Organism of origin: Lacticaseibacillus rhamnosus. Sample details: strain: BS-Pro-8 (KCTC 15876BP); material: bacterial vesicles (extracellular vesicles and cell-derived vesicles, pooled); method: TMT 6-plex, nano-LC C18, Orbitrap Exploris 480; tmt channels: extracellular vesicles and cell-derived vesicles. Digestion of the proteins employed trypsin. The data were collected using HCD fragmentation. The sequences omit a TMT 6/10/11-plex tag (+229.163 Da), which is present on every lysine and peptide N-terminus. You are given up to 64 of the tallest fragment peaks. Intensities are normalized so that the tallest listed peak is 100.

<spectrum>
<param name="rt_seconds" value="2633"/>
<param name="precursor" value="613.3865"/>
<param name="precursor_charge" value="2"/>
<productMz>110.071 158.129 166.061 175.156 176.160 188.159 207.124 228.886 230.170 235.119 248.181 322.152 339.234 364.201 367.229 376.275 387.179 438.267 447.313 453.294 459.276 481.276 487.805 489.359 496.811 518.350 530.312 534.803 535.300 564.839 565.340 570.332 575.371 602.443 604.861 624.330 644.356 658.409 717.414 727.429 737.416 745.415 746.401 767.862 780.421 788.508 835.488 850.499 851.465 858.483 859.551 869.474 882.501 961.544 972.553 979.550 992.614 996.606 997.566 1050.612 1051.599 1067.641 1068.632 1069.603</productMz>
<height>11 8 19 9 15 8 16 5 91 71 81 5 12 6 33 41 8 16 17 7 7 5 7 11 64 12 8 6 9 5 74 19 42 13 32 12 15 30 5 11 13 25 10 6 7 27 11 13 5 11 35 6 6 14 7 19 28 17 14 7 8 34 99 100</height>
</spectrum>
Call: HAGELIK
Reliability: confident
Alternatives: none
Precursor error: -0.9 ppm
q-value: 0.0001
Protein match: 2,3-bisphosphoglycerate-dependent phosphoglycerate mutase (gpmA, A0A2A5L7N8)
Protein positions: 38-44
Taxon: Lacticaseibacillus rhamnosus
Observed mass: 1224.758 Da
Marked peaks:
* 230.170 = whole tag
* 376.275 = y_1
* 859.551 = y_6
* 367.229 = b_1
* 788.508 = y_5
* 438.267 = b_2
* 602.443 = y_3
* 850.499 = b_6
* 737.416 = b_5
* 339.234 = a_1
* 624.330 = b_4
* 110.071 = immonium H
* 489.359 = y_2